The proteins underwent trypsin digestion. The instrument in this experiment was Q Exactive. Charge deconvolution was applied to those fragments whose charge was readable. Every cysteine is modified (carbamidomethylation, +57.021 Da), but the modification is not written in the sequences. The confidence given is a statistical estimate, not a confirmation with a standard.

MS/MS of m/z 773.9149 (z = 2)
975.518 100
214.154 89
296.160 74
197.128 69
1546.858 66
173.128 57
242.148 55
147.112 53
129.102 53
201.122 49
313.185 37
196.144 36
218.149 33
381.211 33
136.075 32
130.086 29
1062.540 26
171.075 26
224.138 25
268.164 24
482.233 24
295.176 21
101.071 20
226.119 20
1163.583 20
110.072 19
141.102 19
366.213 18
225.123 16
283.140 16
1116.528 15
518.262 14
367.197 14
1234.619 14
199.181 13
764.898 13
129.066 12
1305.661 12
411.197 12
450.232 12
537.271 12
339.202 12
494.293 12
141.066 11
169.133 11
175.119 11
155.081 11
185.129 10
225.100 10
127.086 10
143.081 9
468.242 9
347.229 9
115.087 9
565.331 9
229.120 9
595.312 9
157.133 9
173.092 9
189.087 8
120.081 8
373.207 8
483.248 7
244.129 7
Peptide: QLAATSPANQAIYAK - high, 99%
Explained intensity: 67%; Bond coverage: 9 of 14; Precursor neutral mass: 1545.815 Da
Assignments:
147.112 y1+
218.149 y2+
381.211 y3+
494.293 y4+
565.331 y5+
975.518 y9+
1062.540 y10+
1305.661 y13+
242.148 b2+
313.185 b3+
129.102 y1-H2O+
130.086 y1-NH3+
201.122 y2-NH3+
224.138 b2-H2O+
225.123 b2-NH3+
295.176 b3-H2O+
296.160 b3-NH3+
366.213 b4-H2O+
367.197 b4-NH3+
468.242 b5-NH3+
101.071 a1+
214.154 a2+
764.898 precursor-H2O++
115.087 internal-AA-CO
143.081 internal-AA
155.081 internal-AT-H2O
157.133 internal-LA-CO
171.075 internal-TS-H2O
173.092 internal-AT
185.129 internal-LA
189.087 internal-TS
226.119 internal-AAT-H2O
244.129 internal-AAT
283.140 internal-PAN
411.197 internal-PANQ
482.233 internal-PANQA
595.312 internal-PANQAI
136.075 imm Y